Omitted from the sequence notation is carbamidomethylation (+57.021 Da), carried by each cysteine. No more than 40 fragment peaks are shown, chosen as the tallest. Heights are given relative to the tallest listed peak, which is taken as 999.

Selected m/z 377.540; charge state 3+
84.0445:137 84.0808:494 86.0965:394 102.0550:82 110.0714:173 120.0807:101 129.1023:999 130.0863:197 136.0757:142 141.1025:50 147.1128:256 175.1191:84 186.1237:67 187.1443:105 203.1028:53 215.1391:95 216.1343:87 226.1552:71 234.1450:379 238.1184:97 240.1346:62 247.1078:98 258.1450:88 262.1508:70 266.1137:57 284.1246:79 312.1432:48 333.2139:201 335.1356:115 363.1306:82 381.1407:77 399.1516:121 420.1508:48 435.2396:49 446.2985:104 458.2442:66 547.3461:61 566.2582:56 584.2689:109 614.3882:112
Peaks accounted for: 84.0445 immonium E-H2O | 84.0808 immonium K-NH3 | 86.0965 immonium L/I | 102.0550 immonium E | 129.1023 y_1-H2O | 130.0863 y_1-NH3 | 147.1128 y_1 | 215.1391 y_4-NH3^2+ | 216.1343 y_2-H2O | 234.1450 y_2 | 333.2139 y_3 | 446.2985 y_4 | 458.2442 y_8-NH3^2+
Candidate peptides: {"[+42.0106]-REDIELVSK": "secure, 99%"}
Modifications: acetylation on the N-terminus; Elemental formula: C48H83N13O18; Monoisotopic mass: 1129.5979 Da; Bond coverage: 4 of 8

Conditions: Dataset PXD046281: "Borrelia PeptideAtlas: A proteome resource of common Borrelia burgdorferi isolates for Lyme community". The material is from Borreliella burgdorferi. Experimental condition: run type: fraction series; strain: B31-5A4; extract: total proteome, high pH reversed-phase fractionation; fraction: fraction 7.